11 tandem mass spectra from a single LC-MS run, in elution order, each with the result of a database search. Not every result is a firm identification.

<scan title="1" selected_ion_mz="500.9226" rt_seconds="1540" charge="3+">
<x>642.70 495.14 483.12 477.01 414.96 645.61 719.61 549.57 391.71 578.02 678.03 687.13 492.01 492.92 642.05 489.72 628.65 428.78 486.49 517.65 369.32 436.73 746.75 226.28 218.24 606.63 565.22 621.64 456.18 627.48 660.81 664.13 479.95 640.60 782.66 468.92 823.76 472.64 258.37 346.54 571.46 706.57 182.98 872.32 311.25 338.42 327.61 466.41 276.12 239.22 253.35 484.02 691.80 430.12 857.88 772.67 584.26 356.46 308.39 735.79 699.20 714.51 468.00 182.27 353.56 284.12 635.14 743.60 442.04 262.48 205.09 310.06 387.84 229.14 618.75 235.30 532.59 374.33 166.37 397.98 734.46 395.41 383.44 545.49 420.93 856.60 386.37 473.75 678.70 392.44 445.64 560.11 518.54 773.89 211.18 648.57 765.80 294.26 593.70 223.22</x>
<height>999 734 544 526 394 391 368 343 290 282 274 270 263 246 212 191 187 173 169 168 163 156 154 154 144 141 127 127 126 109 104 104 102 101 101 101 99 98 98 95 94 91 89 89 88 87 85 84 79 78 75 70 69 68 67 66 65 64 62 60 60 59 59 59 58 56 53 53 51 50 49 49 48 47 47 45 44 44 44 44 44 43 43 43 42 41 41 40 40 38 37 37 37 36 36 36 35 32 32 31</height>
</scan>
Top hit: RW[+3.9949]SDGLHQAVEAK, 75%; else other, 25%
Annotation: 218.24 -> y2 | 428.78 -> b7++ or b11+++ | 477.01 -> y9++ | 495.14 -> parent-H2O+++ | 517.65 -> y5 | 518.54 -> y5 isotope | 549.57 -> b4 | 578.02 -> y11++ or b10++ | 606.63 -> b5 | 642.70 -> b11++ | 645.61 -> y6 | 678.03 -> b12++ | 719.61 -> b6 | 782.66 -> y7 | 856.60 -> b7

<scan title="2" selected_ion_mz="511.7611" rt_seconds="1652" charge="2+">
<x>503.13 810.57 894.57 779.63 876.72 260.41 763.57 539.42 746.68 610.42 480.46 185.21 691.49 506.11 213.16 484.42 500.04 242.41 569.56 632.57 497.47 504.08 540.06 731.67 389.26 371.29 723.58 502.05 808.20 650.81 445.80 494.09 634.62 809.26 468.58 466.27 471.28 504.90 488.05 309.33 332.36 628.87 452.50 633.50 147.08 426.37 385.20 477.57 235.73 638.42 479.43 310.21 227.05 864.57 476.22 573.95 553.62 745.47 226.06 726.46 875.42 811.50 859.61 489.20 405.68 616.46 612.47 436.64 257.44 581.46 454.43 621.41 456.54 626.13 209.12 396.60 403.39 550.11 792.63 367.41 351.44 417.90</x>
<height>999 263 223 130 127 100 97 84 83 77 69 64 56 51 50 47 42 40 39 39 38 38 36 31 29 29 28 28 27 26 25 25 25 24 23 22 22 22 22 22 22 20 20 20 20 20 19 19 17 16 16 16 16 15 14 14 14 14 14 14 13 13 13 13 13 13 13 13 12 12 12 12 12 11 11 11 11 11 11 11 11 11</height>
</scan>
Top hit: KDAW[+3.9949]EELK, 85%; else other, 15%
Theoretical neutral mass: 1021.5080 Da
Error: -0.4 ppm
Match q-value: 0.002
Annotation: 242.41 -> y2-H2O | 260.41 -> y2 | 503.13 -> parent-H2O++ | 634.62 -> b5 | 691.49 -> y5-NH3 | 763.57 -> b6 | 779.63 -> y6 | 876.72 -> b7 | 894.57 -> y7

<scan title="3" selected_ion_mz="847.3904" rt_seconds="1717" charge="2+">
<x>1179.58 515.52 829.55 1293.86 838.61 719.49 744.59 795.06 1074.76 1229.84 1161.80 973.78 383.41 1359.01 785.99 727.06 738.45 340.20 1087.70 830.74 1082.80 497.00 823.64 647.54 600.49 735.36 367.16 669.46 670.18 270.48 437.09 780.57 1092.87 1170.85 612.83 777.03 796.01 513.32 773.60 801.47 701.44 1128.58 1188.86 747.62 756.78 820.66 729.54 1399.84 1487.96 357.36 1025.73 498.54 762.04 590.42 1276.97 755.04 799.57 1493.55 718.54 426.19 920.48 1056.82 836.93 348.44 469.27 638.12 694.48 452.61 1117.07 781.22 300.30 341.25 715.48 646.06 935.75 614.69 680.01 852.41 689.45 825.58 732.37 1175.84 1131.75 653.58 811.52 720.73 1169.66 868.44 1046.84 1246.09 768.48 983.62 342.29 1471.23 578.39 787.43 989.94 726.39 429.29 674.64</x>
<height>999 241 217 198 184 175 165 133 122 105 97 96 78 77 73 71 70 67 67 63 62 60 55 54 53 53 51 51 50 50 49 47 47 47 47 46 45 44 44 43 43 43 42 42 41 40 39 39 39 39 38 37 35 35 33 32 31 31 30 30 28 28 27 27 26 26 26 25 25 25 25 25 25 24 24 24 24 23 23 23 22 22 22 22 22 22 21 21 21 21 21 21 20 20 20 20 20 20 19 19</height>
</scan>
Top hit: LSSLNPGSDEKTEETS, 99%
Theoretical neutral mass: 1692.7690 Da
Error: -1.6 ppm
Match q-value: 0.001
Termini: one end was not made by the enzyme
Annotation: 270.48 -> b3-H2O | 383.41 -> b4-H2O | 498.54 -> b5-NH3 | 515.52 -> b5 | 669.46 -> b7 | 694.48 -> y6 | 744.59 -> b14++ | 756.78 -> b8 | 795.06 -> b15++ | 823.64 -> y7 | 838.61 -> parent-H2O++ | 983.62 -> b10-NH3 | 1025.73 -> y9 | 1082.80 -> y10 | 1161.80 -> y11-H2O | 1179.58 -> y11 | 1229.84 -> b12 | 1293.86 -> y12 | 1359.01 -> b13 | 1487.96 -> b14

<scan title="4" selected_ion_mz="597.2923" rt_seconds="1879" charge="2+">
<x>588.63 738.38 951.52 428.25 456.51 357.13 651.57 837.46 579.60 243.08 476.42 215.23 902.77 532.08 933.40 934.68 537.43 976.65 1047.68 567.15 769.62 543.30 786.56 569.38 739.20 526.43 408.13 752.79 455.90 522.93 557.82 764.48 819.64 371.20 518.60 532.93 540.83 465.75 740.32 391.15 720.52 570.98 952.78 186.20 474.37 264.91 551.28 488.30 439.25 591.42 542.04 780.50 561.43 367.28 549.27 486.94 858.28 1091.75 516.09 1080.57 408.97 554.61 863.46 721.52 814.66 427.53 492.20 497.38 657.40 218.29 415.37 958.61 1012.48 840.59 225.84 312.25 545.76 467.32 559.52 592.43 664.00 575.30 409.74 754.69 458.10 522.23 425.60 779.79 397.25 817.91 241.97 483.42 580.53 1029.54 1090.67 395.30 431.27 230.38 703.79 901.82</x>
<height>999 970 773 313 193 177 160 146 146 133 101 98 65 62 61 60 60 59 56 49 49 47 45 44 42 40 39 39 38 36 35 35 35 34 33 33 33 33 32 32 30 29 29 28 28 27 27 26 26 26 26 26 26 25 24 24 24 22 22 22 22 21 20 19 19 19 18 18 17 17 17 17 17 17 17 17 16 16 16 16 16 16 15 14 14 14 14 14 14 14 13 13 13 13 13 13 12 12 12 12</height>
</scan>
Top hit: LENVSNEW[+3.9949]AK, 90%
Theoretical neutral mass: 1192.5724 Da
Error: -2.0 ppm
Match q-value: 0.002
Annotation: 215.23 -> a2 | 243.08 -> b2 | 357.13 -> b3 | 428.25 -> a4 | 439.25 -> b4-NH3 | 456.51 -> b4 | 476.42 -> y8++ | 526.43 -> b5-NH3 | 537.43 -> y4 | 543.30 -> b5 | 588.63 -> parent-H2O++ | 651.57 -> y5 | 720.52 -> y6-H2O | 738.38 -> y6 | 739.20 -> y6 isotope | 786.56 -> b7 | 819.64 -> y7-H2O | 837.46 -> y7 | 951.52 -> y8 | 976.65 -> b8 | 1047.68 -> b9 | 1080.57 -> y9

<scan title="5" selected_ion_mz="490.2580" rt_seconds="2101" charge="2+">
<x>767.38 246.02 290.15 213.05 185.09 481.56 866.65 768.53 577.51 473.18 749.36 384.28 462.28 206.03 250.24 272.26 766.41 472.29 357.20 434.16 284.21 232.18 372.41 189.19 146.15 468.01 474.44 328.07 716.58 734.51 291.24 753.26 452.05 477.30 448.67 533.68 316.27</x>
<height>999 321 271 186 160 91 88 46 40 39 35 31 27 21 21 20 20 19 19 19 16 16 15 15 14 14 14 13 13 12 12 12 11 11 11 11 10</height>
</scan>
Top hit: IVW[+3.9949]DSEVK, 90%
Theoretical neutral mass: 978.5022 Da
Error: -0.8 ppm
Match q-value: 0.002
Annotation: 185.09 -> a2 | 213.05 -> b2 | 246.02 -> y2 | 384.28 -> y6++ | 462.28 -> y4 | 481.56 -> parent-H2O++ | 749.36 -> y6-H2O | 767.38 -> y6 | 768.53 -> y6 isotope | 866.65 -> y7

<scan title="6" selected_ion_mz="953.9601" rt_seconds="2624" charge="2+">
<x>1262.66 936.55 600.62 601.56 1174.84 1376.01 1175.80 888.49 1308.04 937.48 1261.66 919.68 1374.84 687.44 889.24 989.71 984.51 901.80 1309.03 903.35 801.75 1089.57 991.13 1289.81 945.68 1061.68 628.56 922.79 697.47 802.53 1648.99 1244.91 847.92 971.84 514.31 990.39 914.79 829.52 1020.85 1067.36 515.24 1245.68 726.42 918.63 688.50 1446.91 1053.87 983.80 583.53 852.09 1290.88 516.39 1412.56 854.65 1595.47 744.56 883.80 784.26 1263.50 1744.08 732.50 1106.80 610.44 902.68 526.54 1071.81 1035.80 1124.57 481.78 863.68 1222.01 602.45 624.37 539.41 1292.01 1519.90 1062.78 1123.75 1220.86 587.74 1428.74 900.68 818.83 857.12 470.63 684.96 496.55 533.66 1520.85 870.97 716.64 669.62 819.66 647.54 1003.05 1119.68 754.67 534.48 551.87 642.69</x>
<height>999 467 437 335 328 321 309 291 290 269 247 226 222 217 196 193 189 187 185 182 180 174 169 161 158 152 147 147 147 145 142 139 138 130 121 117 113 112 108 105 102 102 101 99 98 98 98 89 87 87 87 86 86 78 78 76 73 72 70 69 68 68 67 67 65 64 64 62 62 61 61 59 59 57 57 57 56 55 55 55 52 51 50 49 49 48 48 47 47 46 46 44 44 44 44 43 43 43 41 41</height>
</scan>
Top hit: EAAW[+3.9949]AISNATSGGSPDQIK, 85%; else other, 15%
Theoretical neutral mass: 1905.9068 Da
Error: -0.6 ppm
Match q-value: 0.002
Annotation: 583.53 -> y5-NH3 | 600.62 -> y5 | 628.56 -> b6-H2O | 669.62 -> y6-H2O | 687.44 -> y6 | 688.50 -> y6 isotope | 744.56 -> y7 | 801.75 -> y8 | 818.83 -> y16++ | 829.52 -> b8-H2O | 888.49 -> y9 | 900.68 -> b9-H2O | 918.63 -> b9 | 989.71 -> y10 | 1089.57 -> b11-NH3 | 1106.80 -> b11 | 1174.84 -> y12 | 1220.86 -> b13 | 1261.66 -> y13 | 1289.81 -> b14-H2O | 1290.88 -> b14-H2O isotope | 1374.84 -> y14 | 1519.90 -> b16 | 1520.85 -> b16 isotope | 1744.08 -> b18-NH3

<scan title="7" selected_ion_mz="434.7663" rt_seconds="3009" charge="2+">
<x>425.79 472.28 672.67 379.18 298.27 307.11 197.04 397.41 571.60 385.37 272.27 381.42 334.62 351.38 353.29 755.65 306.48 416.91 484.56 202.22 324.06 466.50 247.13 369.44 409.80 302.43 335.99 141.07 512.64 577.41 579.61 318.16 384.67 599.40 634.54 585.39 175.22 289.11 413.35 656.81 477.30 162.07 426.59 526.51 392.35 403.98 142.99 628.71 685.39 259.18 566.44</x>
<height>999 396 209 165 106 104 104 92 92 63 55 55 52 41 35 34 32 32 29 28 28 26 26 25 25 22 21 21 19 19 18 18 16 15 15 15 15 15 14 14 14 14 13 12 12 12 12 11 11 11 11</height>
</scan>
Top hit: VPSSILPR, 75%; else VPSISLPR, 15%
The peaks leave doubt about the order of one residue pair.
Annotation (first sequence): 197.04 -> b2 | 272.27 -> y2 | 353.29 -> b4-H2O | 385.37 -> y3 | 425.79 -> parent-H2O++ | 466.50 -> b5-H2O | 484.56 -> b5 | 672.67 -> y6

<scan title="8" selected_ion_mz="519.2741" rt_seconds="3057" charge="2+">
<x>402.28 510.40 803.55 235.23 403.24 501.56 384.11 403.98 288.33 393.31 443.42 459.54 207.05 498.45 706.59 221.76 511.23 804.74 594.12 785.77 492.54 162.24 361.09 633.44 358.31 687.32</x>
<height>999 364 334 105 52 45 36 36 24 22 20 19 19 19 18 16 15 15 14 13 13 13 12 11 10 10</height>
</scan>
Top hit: FSPW[+3.9949]EIVR, 35%; else other, 65%
Annotation: 235.23 -> b2 | 393.31 -> y6-H2O++ | 402.28 -> y6++ | 510.40 -> parent-H2O++ | 803.55 -> y6 | 804.74 -> y6 isotope

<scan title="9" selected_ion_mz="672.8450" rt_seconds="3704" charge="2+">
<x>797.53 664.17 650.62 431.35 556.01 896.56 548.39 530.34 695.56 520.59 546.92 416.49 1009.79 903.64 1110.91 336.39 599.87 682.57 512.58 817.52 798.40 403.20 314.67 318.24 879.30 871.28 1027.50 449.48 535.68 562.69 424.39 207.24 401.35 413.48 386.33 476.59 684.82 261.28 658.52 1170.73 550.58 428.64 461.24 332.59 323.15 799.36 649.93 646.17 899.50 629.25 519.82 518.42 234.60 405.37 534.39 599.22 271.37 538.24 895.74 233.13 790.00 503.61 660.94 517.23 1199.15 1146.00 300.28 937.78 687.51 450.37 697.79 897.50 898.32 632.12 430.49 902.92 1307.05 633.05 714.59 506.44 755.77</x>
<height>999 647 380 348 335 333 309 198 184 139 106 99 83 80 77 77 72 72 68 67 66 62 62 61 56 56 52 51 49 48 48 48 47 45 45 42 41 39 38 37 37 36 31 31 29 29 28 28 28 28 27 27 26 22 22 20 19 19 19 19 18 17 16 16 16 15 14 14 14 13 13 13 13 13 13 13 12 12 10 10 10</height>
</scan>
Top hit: SFTLVFPESW[+3.9949]K, 85%; else other, 15%
Theoretical neutral mass: 1343.6762 Da
Error: -0.5 ppm
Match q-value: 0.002
Annotation: 207.24 -> a2 | 318.24 -> b3-H2O | 336.39 -> b3 | 424.39 -> y3 | 431.35 -> b4-H2O | 449.48 -> b4 | 450.37 -> b4 isotope | 520.59 -> a5 | 530.34 -> b5-H2O | 546.92 -> y9-H2O++ | 548.39 -> b5 | 556.01 -> y9++ | 650.62 -> y5 | 664.17 -> parent-H2O++ | 695.56 -> b6 | 797.53 -> y6 | 798.40 -> y6 isotope | 896.56 -> y7 | 897.50 -> y7 isotope | 903.64 -> b8-H2O | 1009.79 -> y8 | 1110.91 -> y9 | 1170.73 -> a10

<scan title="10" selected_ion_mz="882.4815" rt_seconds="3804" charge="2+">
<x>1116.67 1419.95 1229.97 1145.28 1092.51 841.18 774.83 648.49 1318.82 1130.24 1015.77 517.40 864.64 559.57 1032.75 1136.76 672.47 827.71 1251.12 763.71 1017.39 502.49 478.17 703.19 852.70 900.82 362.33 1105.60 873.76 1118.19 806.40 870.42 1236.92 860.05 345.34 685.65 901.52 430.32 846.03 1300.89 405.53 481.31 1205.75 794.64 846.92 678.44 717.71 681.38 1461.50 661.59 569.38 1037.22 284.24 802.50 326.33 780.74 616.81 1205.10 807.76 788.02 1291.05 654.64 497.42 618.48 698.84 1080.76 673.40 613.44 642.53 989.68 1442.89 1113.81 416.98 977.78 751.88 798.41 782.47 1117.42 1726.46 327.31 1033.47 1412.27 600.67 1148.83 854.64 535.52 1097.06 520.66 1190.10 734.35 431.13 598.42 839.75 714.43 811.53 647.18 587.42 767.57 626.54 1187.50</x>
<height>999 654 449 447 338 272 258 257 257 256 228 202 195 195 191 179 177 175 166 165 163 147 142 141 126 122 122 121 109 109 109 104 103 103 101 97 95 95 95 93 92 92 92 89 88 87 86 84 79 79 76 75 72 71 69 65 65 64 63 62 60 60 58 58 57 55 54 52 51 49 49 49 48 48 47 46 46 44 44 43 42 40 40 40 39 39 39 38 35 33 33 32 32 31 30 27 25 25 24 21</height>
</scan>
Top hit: TDKW[+3.9949]ITDLDLLTGLR, 90%
Theoretical neutral mass: 1762.9465 Da
Error: +1.1 ppm
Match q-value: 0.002
Annotation: 345.34 -> b3 or y3 | 517.40 -> b4-H2O | 535.52 -> b4 | 559.57 -> y5 | 648.49 -> b5 | 654.64 -> y6-H2O | 672.47 -> y6 | 673.40 -> y6 isotope | 774.83 -> y13++ | 864.64 -> b7 | 873.76 -> parent-H2O++ | 900.82 -> y8 | 977.78 -> b8 | 1015.77 -> y9 | 1092.51 -> b9 | 1116.67 -> y10 | 1205.75 -> b10 | 1229.97 -> y11 | 1300.89 -> b11-H2O | 1318.82 -> b11 | 1419.95 -> y12

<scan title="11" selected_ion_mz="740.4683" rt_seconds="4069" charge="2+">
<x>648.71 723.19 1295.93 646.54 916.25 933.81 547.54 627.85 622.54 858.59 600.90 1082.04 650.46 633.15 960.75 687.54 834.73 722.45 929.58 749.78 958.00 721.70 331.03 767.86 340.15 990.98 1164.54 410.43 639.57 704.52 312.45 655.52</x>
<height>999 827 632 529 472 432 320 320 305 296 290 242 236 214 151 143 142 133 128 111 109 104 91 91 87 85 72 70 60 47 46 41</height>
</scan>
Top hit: IAPIQVVIVPIW[+3.9949]K, 85%; else other, 15%
Theoretical neutral mass: 1478.9225 Da
Error: -0.3 ppm
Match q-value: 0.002
Annotation: 547.54 -> y4 | 622.54 -> b6 | 646.54 -> y5 | 648.71 -> y11++ | 704.52 -> b7-NH3 | 721.70 -> b7 | 834.73 -> b8 | 858.59 -> y7 | 933.81 -> b9 | 1295.93 -> y11

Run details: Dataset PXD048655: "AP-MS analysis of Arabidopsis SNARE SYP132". Sample species: Arabidopsis thaliana. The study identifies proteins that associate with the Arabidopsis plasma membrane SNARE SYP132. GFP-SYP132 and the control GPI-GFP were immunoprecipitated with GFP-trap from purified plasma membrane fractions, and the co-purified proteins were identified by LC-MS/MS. Experimental condition: material: plasma membrane fraction, GFP-trap co-immunoprecipitate. Peptides were produced with trypsin as the protease. The instrument was LTQ Orbitrap Elite, and the fragmentation method was CID. Low-resolution MS/MS; allow 0.5 m/z on fragment masses.